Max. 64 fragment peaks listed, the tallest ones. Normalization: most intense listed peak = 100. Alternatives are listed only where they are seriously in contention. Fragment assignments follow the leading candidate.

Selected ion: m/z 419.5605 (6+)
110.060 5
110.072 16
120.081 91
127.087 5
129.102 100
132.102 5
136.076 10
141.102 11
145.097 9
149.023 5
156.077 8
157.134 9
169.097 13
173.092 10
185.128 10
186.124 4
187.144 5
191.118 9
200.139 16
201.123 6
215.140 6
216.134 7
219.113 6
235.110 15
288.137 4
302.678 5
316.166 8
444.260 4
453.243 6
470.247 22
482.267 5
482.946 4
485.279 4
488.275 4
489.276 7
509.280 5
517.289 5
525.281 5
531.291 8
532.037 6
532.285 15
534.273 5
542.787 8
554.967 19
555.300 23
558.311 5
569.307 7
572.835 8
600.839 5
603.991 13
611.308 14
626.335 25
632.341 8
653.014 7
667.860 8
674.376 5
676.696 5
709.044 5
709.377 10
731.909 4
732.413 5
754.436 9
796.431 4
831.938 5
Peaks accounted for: [(156.077, "y1"), (470.247, "y4"), (626.335, "y6"), (754.436, "y7"), (542.787, "y10++"), (667.860, "y12++"), (731.909, "y13++"), (488.275, "y13+++"), (796.431, "y14++"), (531.291, "y14+++"), (831.938, "y15++"), (554.967, "y15+++"), (603.991, "y16+++"), (653.014, "y17+++"), (676.696, "y18+++"), (709.044, "y19+++"), (173.092, "b2"), (485.279, "b5"), (534.273, "y10-NH3++"), (145.097, "a2"), (141.102, "internal PA-CO"), (169.097, "internal PA"), (186.124, "internal KG"), (191.118, "internal AF-CO"), (216.134, "internal SK"), (219.113, "internal AF"), (316.166, "internal PAF"), (444.260, "internal KPAF"), (110.072, "H immonium"), (120.081, "F immonium"), (555.300, "y15+++ 13C"), (709.377, "y19+++ 13C"), (732.413, "y13++ 13C")]
Top candidate: ATSKPAFFAEKLHQAMKGVGTRH, probability 99%
Chemical formula: C112H178N34O30S; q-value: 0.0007; Source protein: Annexin A1 (ANXA1, P04083); Location: 271-293; Measured neutral mass: 2511.319 Da

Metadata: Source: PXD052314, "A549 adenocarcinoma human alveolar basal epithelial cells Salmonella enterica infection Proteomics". Species in the dataset: Escherichia coli and Homo sapiens. The sample: strain: A549; material: cells. The experiment did not involve protease digestion of the sample. Fragmentation was carried out by HCD, with Orbitrap Exploris 480 as the instrument.